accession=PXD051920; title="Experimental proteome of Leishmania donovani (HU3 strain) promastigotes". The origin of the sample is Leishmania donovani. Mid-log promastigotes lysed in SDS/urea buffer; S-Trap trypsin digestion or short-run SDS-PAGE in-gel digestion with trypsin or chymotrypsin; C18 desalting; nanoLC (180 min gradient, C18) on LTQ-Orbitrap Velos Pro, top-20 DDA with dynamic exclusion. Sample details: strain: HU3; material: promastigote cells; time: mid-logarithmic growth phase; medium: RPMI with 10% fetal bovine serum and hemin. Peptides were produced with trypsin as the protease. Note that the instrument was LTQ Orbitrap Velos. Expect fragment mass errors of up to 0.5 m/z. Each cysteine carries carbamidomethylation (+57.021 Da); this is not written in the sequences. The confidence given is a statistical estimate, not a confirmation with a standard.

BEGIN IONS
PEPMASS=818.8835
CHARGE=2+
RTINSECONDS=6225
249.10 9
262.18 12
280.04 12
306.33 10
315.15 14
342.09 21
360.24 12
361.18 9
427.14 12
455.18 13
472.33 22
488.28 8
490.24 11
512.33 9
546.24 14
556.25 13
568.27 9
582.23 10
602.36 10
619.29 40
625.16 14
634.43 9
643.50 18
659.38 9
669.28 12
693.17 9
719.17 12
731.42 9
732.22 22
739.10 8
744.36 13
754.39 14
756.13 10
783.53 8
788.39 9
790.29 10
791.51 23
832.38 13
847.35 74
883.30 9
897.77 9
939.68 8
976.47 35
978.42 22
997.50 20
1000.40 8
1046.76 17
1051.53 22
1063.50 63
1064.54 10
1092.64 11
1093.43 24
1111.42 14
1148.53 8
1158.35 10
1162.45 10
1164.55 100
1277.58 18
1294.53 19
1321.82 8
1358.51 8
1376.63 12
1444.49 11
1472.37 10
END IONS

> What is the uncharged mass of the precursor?
A neutral mass of 1635.752 Da follows from (m/z − 1.00728) × 2.

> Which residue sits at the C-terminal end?
Residue: arginine (R).

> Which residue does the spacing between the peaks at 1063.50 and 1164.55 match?
The observed gap, 101.05, agrees with the residue mass of threonine (T), 101.05.

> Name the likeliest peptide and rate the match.
ETEITSEDLEEVSR [very strong, 99%]

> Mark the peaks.
y10 = 1164.55 | y7 = 847.35 | y9 = 1063.50 | y5 = 619.29 | y8 = 976.47 | b3-H2O = 342.09 | y11 = 1277.58 | a5 = 546.24 | y13 2+ = 754.39 | b4-H2O = 455.18 | b5-H2O = 556.25 | y2 = 262.18 | b3 = 360.24 | y4 = 490.24 | b7 = 790.29 | y9 isotope = 1064.54 | y3 = 361.18 | b9-H2O = 1000.40